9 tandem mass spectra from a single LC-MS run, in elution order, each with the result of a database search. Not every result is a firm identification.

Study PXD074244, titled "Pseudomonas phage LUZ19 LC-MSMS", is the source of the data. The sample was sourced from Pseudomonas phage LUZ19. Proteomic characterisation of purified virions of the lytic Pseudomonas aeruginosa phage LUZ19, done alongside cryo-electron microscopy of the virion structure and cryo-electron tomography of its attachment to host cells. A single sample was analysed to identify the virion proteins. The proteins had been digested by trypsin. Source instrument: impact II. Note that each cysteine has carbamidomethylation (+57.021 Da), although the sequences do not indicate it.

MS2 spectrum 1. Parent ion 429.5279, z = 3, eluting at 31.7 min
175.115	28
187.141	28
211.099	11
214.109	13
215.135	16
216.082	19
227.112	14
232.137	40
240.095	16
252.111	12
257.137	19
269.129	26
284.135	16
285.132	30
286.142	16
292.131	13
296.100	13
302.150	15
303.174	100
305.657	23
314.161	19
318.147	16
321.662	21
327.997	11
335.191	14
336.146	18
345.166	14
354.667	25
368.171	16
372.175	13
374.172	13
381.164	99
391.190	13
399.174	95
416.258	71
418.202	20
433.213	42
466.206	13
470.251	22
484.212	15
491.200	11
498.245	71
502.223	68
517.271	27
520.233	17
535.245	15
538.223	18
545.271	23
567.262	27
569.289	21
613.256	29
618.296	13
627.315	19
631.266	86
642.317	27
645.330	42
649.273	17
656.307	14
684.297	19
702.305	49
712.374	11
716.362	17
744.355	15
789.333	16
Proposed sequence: HFNVSAEE(-h2o)SER 65%; alternatively HFNVSAE(-h2o)ESER 15%
Assignments (first sequence):
  175.115 y1
  391.190 y3
  502.223 y4
  631.266 y5
  702.305 y6
  789.333 y7
  285.132 b2
  399.174 b3
  498.245 b4
  656.307 b6
  374.172 y3-NH3
  484.212 y4-H2O
  613.256 y5-H2O
  684.297 y6-H2O
  381.164 b3-H2O
  567.262 b5-H2O
  284.135 b5-H2O^2+
  257.137 a2
  470.251 a4

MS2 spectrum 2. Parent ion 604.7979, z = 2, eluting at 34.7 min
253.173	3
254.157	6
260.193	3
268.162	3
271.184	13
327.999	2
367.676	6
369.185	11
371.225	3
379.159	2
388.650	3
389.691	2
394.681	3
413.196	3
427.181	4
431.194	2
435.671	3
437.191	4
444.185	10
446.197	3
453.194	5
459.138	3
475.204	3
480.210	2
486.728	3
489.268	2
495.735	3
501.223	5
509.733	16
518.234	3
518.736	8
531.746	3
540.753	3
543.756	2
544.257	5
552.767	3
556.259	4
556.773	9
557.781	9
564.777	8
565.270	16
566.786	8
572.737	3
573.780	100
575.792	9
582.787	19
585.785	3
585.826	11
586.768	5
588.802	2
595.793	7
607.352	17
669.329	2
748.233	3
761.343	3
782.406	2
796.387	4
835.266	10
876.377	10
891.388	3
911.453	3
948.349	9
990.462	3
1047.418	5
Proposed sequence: RPDTAGAIELK plus a calcium ion in place of two protons (+37.947 Da), site not determined 40%
Assignments:
  260.193 y2
  427.181 y3
  254.157 b2
  369.185 b3
  669.329 b7
  782.406 b8
  475.204 b9^2+
  531.746 b10^2+
  518.234 y10-NH3^2+
  595.793 precursor-H2O^2+

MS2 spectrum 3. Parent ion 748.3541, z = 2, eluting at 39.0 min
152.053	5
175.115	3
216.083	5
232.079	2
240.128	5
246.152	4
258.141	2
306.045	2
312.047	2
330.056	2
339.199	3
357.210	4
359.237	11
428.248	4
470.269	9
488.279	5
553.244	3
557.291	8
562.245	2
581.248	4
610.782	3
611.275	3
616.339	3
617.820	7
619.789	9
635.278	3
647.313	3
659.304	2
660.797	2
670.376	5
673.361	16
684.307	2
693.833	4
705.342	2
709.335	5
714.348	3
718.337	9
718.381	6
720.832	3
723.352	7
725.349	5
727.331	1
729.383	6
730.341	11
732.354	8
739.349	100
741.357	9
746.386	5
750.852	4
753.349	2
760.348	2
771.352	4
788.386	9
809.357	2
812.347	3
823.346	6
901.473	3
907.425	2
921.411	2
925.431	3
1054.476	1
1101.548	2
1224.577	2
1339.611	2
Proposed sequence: KEVAELDGQELAR and a calcium ion in place of two protons (+37.947 Da), position not fixed by the fragments 90%
Assignments:
  175.115 y1
  246.152 y2
  359.237 y3
  488.279 y4
  616.339 y5
  673.361 y6
  788.386 y7
  901.473 y8
  619.789 y11^2+
  684.307 y12^2+
  258.141 b2
  357.210 b3
  428.248 b4
  823.346 b7
  470.269 y4-H2O
  771.352 y7-NH3
  610.782 y11-H2O^2+
  611.275 y11-NH3^2+
  339.199 b3-H2O
  739.349 precursor-H2O^2+

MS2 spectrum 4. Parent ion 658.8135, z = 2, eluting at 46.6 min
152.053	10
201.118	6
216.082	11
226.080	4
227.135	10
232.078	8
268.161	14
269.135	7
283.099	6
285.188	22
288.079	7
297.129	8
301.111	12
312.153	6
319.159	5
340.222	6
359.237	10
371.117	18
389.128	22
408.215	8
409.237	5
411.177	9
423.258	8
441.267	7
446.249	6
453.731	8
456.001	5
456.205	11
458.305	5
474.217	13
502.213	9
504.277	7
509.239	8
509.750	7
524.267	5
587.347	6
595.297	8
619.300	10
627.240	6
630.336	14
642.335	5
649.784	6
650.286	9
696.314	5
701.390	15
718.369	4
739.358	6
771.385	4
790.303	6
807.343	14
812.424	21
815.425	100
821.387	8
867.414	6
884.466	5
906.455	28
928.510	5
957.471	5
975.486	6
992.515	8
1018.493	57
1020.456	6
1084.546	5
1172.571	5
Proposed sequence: N(deam)GDTLPVDGGGSVK 80%
Assignments:
  504.277 y6
  619.300 y7
  718.369 y8
  815.425 y9
  408.215 y9^2+
  928.510 y10
  288.079 b3
  389.128 b4
  502.213 b5
  371.117 b4-H2O
  474.217 a5
  312.153 PVD internal

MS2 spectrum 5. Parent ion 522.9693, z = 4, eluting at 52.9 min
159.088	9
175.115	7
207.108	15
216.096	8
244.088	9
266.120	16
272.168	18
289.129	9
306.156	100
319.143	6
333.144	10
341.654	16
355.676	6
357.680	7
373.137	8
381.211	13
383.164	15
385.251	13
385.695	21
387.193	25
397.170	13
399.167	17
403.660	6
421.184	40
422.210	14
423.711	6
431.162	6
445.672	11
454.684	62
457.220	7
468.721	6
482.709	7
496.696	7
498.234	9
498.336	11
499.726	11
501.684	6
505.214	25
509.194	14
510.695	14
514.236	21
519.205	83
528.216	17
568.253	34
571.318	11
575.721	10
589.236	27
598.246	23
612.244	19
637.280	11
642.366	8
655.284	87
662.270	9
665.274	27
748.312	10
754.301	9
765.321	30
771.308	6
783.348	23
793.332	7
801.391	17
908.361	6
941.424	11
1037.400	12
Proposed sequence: unknown

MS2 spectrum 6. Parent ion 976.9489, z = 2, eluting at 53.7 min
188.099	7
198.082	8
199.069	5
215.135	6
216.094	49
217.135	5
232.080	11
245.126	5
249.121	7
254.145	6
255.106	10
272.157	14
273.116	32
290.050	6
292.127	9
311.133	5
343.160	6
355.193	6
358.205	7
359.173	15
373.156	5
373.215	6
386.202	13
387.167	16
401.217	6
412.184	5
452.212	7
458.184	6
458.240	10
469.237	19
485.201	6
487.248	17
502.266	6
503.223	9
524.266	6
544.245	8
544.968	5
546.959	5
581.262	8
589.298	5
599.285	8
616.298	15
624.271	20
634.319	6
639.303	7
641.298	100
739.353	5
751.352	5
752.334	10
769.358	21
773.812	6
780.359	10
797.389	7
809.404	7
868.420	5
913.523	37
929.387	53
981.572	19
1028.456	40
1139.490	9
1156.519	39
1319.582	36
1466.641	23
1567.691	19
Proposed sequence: NTGLTFYQVCQPGTD(-h2o)NR 55%; alternatively NTGLTFYQVCQPGT(-h2o)DNR 30%
Assignments (first sequence):
  544.245 y5
  641.298 y6
  769.358 y7
  929.387 y8
  1028.456 y9
  1156.519 y10
  1319.582 y11
  1466.641 y12
  216.094 b2
  273.116 b3
  386.202 b4
  487.248 b5
  634.319 b6
  797.389 b7
  624.271 y6-NH3
  751.352 y7-H2O
  752.334 y7-NH3
  1139.490 y10-NH3
  199.069 b2-NH3
  255.106 b3-H2O
  469.237 b5-H2O
  616.298 b6-H2O
  780.359 b7-NH3
  245.126 a3
  358.205 a4
  249.121 TF internal
  272.157 TGL internal
  292.127 YQ internal
  412.184 TFY internal

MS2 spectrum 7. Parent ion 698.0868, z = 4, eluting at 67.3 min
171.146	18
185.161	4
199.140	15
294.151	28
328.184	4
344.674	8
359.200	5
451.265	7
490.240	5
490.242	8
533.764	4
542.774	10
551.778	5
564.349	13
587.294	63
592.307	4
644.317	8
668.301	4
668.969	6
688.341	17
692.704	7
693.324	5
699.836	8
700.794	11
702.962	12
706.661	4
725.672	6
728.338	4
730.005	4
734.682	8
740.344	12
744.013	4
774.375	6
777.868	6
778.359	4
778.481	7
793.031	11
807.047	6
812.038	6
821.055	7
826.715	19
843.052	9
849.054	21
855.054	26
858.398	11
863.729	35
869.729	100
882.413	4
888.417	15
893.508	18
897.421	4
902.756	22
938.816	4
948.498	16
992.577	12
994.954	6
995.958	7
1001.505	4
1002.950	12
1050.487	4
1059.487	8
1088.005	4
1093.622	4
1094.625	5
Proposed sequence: VVETFIDRDLGDAVYSEGLTPMSPR and a sodium ion in place of a proton (+21.982 Da), position not fixed by the fragments 40%
Assignments:
  359.200 y3
  490.242 y4
  587.294 y5
  294.151 y5^2+
  688.341 y6
  344.674 y6^2+
  897.421 y24^3+
  199.140 b2
  328.184 b3
  858.398 b15^2+
  994.954 b18^2+
  171.146 a2

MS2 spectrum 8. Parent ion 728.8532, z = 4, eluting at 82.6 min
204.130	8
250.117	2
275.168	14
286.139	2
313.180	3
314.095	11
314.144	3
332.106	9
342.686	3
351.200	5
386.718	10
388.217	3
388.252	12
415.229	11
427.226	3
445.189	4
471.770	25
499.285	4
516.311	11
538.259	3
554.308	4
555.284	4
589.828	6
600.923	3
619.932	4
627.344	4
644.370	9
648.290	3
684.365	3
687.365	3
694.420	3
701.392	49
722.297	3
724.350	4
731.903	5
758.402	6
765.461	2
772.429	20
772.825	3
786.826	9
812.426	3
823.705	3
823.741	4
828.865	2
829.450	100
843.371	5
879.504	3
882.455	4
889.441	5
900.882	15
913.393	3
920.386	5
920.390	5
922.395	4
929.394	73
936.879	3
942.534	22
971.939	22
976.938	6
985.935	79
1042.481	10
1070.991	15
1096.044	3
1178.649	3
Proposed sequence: DSEINYSGPSVGSQILDGILGAGQQIAGK with a calcium ion in place of two protons (+37.947 Da); the site is not settled 40%
Assignments:
  275.168 y3
  388.252 y4
  516.311 y5
  644.370 y6
  701.392 y7
  351.200 y7^2+
  772.429 y8
  386.718 y8^2+
  829.450 y9
  415.229 y9^2+
  942.534 y10
  471.770 y10^2+
  882.455 y18^2+
  1096.044 y23^2+
  332.106 b3
  445.189 b4
  722.297 b6
  499.285 y5-NH3
  627.344 y6-NH3
  684.365 y7-NH3
  342.686 y7-NH3^2+
  812.426 y9-NH3
  314.095 b3-H2O
  724.350 precursor-H2O^4+
  314.144 GQQ internal
  427.226 GQQI internal

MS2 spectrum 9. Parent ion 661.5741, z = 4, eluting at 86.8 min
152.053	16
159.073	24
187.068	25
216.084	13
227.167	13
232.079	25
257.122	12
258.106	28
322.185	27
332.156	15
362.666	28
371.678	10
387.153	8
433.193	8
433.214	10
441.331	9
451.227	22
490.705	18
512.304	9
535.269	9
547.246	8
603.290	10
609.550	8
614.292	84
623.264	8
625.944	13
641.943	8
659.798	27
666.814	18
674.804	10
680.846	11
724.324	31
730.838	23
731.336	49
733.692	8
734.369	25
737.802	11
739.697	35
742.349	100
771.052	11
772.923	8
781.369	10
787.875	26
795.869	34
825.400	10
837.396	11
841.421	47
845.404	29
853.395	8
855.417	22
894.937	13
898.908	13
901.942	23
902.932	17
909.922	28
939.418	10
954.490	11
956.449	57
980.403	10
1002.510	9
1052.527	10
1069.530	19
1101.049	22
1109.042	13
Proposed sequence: DAAGQPTTLVVAADEILDVQYEFR plus a sodium ion in place of a proton (+21.982 Da), site not determined 90%
Assignments:
  322.185 y2
  451.227 y3
  614.292 y4
  371.678 y5^2+
  841.421 y6
  956.449 y7
  1069.530 y8
  535.269 y8^2+
  795.869 y13^2+
  845.404 y14^2+
  894.937 y15^2+
  1052.527 y18^2+
  1101.049 y19^2+
  187.068 b2
  258.106 b3
  855.417 b9
  954.490 b10
  433.214 y3-H2O
  939.418 y7-NH3
  724.324 b8-H2O
  837.396 b9-H2O
  159.073 a2
  257.122 AGQ internal
  512.304 PTTLV internal